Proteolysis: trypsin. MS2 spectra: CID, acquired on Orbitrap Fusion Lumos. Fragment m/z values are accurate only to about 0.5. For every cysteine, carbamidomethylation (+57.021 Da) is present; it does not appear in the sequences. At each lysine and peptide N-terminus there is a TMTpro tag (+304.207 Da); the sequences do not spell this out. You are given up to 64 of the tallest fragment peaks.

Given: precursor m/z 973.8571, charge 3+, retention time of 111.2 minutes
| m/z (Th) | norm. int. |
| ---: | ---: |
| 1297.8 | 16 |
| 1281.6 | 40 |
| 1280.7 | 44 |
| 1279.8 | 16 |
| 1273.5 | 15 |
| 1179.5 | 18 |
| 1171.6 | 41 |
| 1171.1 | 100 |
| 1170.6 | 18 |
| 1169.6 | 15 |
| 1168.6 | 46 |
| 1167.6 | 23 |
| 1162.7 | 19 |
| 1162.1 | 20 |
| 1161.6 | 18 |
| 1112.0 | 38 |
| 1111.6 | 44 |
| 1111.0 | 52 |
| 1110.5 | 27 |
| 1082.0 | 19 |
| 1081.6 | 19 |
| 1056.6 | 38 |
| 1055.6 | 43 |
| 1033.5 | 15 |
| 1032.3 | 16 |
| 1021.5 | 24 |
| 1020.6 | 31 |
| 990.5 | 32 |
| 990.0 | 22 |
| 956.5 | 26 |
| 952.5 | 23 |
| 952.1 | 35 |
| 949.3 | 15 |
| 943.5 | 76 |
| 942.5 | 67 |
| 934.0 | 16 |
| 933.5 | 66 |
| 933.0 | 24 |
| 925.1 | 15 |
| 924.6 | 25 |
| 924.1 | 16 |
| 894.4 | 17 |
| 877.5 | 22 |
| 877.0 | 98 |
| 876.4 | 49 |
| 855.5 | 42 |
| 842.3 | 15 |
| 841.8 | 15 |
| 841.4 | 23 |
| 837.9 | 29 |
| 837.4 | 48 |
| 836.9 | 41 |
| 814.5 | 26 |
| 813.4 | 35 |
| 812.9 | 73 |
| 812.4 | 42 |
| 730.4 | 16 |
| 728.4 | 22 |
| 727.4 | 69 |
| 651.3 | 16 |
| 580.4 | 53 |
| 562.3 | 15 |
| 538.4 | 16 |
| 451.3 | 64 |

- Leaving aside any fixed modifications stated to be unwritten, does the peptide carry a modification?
  Negative.

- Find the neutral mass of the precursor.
  (m/z − 1.00728) × 3 = 2918.549 Da.

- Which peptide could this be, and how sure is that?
  LTADDEAFLSANAGAILSQFEK, 0.99

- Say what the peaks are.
  y1 (451.3), a3 or y2-18 (562.3), y2 (580.4), y3 (727.4), y3 isotope (728.4), b13^2 (812.9), b14^2 (841.4), y4 (855.5), b15^2 (876.4), y14^2 (877.0), b16-18^2 (924.1), b16^2 (933.5), y5 (942.5), b17^2 (990.0), b7 (1020.6), b7 isotope (1021.5), y6 (1055.6), b20-18^2 (1161.6), b8 (1167.6), y7 (1168.6), y7 isotope (1169.6), b20^2 (1170.6), y9-17 (1279.8), b9 (1280.7), b9 isotope (1281.6)

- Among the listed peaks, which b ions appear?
  b7, b8, b9, b13, b14, b15, b16, b17 and b20.